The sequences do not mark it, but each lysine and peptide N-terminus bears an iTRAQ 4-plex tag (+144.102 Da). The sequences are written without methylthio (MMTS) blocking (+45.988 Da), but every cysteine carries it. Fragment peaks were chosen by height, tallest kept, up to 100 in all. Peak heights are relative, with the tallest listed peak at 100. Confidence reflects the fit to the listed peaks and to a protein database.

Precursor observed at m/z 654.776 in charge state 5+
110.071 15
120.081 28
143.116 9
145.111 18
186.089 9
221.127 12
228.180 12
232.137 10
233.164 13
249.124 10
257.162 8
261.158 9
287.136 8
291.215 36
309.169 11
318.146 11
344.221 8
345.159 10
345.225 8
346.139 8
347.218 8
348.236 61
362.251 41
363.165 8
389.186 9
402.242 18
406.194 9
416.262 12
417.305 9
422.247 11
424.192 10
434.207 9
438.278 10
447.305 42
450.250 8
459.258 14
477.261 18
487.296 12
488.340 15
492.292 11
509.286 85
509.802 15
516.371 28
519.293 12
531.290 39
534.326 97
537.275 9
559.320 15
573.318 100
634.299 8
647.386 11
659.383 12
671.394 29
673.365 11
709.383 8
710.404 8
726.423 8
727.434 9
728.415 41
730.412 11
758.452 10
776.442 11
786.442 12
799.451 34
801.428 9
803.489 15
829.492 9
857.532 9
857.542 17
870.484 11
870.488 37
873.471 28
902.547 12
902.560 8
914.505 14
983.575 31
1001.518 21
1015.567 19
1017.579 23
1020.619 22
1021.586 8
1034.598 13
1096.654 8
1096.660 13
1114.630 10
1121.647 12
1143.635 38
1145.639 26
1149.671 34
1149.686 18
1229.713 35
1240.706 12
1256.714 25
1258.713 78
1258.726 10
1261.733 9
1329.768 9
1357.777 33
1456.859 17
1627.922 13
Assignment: SLADKVDQLVVGGGIANTFILAAGHSVGK (high, 99%)
Modified residues: only the fixed ones
Molecular formula: C138[13C]9H245N38[15N]3O42
Matched intensity: 48%
Taxon: Acidithiobacillus ferrooxidans
Stretches of unproven order: I15-F19, H25-S26
Fragment assignments: y1 291.215, y2 348.236, y3 447.305, y5 671.394, y6 728.415, y7 799.451, y8 870.488, y9 983.575, y9 2+ 492.292, y10 1096.660, b1 232.137, b2 345.225, b3 416.262, b4 531.290, b5 803.489, b5 2+ 402.242, b6 902.560, b7 1017.579, b7 2+ 509.286, b8 1145.639, b8 2+ 573.318, b9 1258.726, b10 1357.777, b11 1456.859, b14 1627.922, y6-H2O 710.404, y17-NH3 2+ 870.484, b9-H2O 1240.706, int AN 186.089, int TF-CO 221.127, int FI-CO 233.164, int TF 249.124, int FI 261.158, int ANT 287.136, int NTF 363.165, int DKV 487.296, immonium H 110.071, immonium F 120.081, whole tag 145.111

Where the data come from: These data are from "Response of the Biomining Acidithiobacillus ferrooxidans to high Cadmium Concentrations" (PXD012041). Origin (species): Acidithiobacillus ferrooxidans ATCC 53993. Cells washed, sonicated; proteins precipitated, reduced (TCEP), alkylated (MMTS), trypsin-digested, iTRAQ 4-plex labelled (114 control, 115 adapted 100 mM CdSO4, 116 75 mM CdSO4 shock), pooled; nanoLC C18 250 min gradient, TripleTOF 5600 IDA. Experimental condition: strain: ATCC 53993; material: cells; itraq mix: control (114), adapted to 100 mM CdSO4 (115), 60 min shock in 75 mM CdSO4 (116). Protein cleavage by trypsin. For these measurements the instrument was TripleTOF 5600.